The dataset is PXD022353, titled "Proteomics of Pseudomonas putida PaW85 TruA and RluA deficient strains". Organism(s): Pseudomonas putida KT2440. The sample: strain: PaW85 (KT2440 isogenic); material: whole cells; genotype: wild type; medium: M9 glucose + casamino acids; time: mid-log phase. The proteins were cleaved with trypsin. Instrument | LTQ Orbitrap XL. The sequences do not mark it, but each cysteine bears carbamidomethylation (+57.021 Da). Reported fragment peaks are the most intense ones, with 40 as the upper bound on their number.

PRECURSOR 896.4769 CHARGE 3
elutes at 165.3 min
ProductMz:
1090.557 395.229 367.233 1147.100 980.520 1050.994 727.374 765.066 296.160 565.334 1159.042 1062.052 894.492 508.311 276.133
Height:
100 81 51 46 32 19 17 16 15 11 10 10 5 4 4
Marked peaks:
894.49,y17++
980.52,y19++ +GD
1062.05,y20++ +Y
1090.56,y21++ +G
1147.10,y22++ +I
296.16,b3+ +[Gln->pyro-Glu]-QAL
395.23,b4+ +V
508.31,b5+ +I
565.33,b6+ +G
367.23,a4+
Leading candidate: [Gln->pyro-Glu]-QALVIGYGDVGKGSAQSLRQEGMIVK [low, 60%]
Precursor neutral mass: 2686.409 Da